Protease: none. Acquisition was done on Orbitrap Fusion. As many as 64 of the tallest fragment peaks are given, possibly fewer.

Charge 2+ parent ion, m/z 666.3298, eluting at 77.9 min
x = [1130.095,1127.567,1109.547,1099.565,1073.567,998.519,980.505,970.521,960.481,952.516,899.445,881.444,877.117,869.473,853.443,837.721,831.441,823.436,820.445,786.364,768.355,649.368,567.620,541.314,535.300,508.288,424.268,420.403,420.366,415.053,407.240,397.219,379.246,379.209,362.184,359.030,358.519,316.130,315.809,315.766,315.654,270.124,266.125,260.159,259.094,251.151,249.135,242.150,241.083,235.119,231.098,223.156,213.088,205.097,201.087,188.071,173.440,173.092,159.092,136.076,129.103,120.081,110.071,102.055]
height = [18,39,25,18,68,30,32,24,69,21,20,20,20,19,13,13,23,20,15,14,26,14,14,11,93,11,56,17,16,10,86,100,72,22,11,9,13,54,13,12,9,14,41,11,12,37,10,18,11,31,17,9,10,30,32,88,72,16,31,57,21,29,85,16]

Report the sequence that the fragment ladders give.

Taking the precursor at m/z 666.3298 with its charge of 2+, we get a neutral mass of 1330.645 Da.

y-ion ladder, read starting at the C-terminus, from H2O plus a proton (19.018):
y1 205.097: +186.079 = W
y ion 831.441: +626.344 = a gap that this step does not resolve
y ion 960.481: +129.040 = E
y ion 1073.567: +113.086 = L/I
Last y -> MH+ (whole peptide): 258.09 = a mass that would fit E + E

We read the b series from the N-terminus, starting from a proton (1.007):
b2 259.094: +258.087 = a mass that would fit E + E
b ion 786.364: +527.270 = a gap that this step does not resolve
b ion 899.445: +113.081 = L/I
b ion 998.519: +99.074 = V
b ion 1127.567: +129.048 = E
The last b ion falls 186.07 short of MH+ minus water, which corresponds to W

Across the two ladders, b 786.364 to the complement of y 831.441: 285.15 = a gap consistent with E + R, or V + W

Result: [258.087]LE[285.15]LVEW, incomplete where a mass is shown. L stands for leucine or isoleucine, which have the same mass.

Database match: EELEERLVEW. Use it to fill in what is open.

- EE: calculated 258.085, observed 258.087
- ER: calculated 285.144, observed 285.15
Total: 1330.640 Da calculated, 1330.645 Da from the precursor.

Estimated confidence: confident
Interpreted peaks: [(102.055, "a(1)+"), (159.092, "immonium W"), (205.097, "y(1)+"), (231.098, "a(2)+"), (241.083, "b(2)-H2O+"), (259.094, "b(2)+"), (316.130, "y(2)-H2O+"), (768.355, "b(6)-H2O+"), (786.364, "b(6)+"), (831.441, "y(6)+"), (881.444, "b(7)-H2O+"), (899.445, "b(7)+"), (960.481, "y(7)+"), (970.521, "a(8)+"), (980.505, "b(8)-H2O+"), (998.519, "b(8)+"), (1073.567, "y(8)+"), (1099.565, "a(9)+"), (1109.547, "b(9)-H2O+"), (1127.567, "b(9)+")]